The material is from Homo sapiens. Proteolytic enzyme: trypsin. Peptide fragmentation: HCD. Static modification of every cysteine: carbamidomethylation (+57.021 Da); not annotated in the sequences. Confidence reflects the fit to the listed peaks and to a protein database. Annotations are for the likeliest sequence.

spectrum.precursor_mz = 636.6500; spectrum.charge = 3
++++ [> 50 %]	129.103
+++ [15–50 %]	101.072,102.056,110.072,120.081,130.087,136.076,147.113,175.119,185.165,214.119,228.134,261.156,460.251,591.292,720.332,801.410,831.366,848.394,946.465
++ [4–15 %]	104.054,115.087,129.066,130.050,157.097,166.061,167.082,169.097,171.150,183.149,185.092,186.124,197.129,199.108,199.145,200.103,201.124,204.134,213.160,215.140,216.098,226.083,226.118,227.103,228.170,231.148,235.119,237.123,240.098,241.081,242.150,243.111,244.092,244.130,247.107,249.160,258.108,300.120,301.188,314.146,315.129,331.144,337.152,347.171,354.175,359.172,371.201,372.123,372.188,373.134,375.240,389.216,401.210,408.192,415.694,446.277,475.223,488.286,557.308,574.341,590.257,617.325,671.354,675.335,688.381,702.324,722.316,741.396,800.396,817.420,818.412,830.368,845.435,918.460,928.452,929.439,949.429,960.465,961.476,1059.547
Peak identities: {"147.113": "y(1) +K", "261.156": "y(2) +N", "389.216": "y(3) +Q", "460.251": "y(4) +A", "591.292": "y(5) +M", "720.332": "y(6) +E", "848.394": "y(7) +Q", "961.476": "y(8) +I", "228.170": "b(2) +KV", "375.240": "b(3) +F", "446.277": "b(4) +A", "574.341": "b(5) +Q", "688.381": "b(6) +N", "817.420": "b(7) +E", "946.465": "b(8) +E", "1059.547": "b(9) +I", "129.103": "y(1)-H2O", "130.087": "y(1)-NH3", "244.130": "y(2)-NH3", "372.188": "y(3)-NH3", "702.324": "y(6)-H2O", "831.366": "y(7)-NH3", "415.694": "y(7)-H2O++", "557.308": "b(5)-NH3", "671.354": "b(6)-NH3", "800.396": "b(7)-NH3", "928.452": "b(8)-H2O", "929.439": "b(8)-NH3", "314.146": "internal AQN", "331.144": "internal MAQ", "347.171": "internal FAQ", "373.134": "internal NEE", "101.072": "Imm-Q", "102.056": "Imm-E", "104.054": "Imm-M", "120.081": "Imm-F"}
Peptide call: KVFAQNEEIQEMAQNK as its M+1 isotope
Reliability: good
PTMs: none
Chemical formula: C81H131N23O28S
Calculated monoisotopic mass: 1905.9255 Da
Observed mass: 1906.928 Da (M+1 peak)